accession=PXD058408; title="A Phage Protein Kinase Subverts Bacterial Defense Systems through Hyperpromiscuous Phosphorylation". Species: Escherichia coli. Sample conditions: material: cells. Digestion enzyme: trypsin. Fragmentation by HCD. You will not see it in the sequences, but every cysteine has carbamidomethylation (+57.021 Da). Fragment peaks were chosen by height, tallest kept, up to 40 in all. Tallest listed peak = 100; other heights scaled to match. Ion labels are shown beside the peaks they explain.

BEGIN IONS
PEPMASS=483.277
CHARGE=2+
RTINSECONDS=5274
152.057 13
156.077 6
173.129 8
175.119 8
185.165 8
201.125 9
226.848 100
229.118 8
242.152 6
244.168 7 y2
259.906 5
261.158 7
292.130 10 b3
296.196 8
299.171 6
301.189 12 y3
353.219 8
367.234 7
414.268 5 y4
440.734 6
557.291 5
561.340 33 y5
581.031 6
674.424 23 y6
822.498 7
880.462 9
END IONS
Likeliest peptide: SGFIFIGPK [0.99]
Theoretical neutral mass: 964.5382 Da; Explained intensity: 28%; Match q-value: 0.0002; Measured neutral mass: 964.539 Da; Order taken from the database: S1-F3, P8-K9